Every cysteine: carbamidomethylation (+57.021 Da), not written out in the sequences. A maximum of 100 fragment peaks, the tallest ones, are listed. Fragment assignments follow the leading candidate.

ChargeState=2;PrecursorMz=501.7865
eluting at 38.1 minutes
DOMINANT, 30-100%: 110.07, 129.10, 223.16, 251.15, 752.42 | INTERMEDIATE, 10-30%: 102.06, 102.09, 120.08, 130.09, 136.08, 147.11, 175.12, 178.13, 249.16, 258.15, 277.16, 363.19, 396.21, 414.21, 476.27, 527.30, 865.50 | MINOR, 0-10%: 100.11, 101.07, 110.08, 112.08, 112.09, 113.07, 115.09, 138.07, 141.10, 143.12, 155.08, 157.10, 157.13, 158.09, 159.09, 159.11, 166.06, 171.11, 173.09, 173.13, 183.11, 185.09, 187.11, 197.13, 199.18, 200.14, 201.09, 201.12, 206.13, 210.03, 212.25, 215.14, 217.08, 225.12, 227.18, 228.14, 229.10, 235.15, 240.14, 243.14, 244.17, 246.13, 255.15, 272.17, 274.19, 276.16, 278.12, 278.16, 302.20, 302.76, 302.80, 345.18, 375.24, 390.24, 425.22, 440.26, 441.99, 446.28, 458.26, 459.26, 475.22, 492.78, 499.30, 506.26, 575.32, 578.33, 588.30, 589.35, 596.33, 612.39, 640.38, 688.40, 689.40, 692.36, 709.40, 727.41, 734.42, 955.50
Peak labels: 102.06 is Imm-E; 110.07 is Imm-H; 129.10 is y1-H2O; 130.09 is y1-NH3; 136.08 is Imm-Y; 147.11 is y1; 173.13 is LS-CO internal; 183.11 is LS-H2O internal; 199.18 is LL-CO internal; 201.12 is LS internal; 217.08 is SE internal; 223.16 is a2; 227.18 is LL internal; 249.16 is IY-CO internal; 251.15 is b2; 255.15 is b4-H2O++; 258.15 is y2-H2O; 276.16 is y2; 277.16 is IY internal; 345.18 is y3-H2O; 363.19 is y3; 390.24 is IYL internal; 396.21 is b3-H2O; 414.21 is b3; 458.26 is y4-H2O; 476.27 is y4; 492.78 is p-H2O++; 499.30 is a4; 527.30 is b4; 589.35 is y5; 612.39 is a5; 640.38 is b5; 709.40 is b6-H2O; 727.41 is b6; 734.42 is y6-H2O; 752.42 is y6; 865.50 is y7
Best candidate: HIYLLSEK
Probability: 99%
Modifications: none
Calculated mass: 1001.5546 Da
Mass error: +3.9 ppm
Intensity explained: 71%
Backbone bonds with an ion: 7 of 7
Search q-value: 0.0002
Neutral mass: 1001.558 Da
Stretches of unproven order: none

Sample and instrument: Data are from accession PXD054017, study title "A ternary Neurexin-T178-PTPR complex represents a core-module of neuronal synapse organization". The study covers Mus musculus and Rattus norvegicus. Cleavage enzyme: trypsin. Fragmentation by HCD.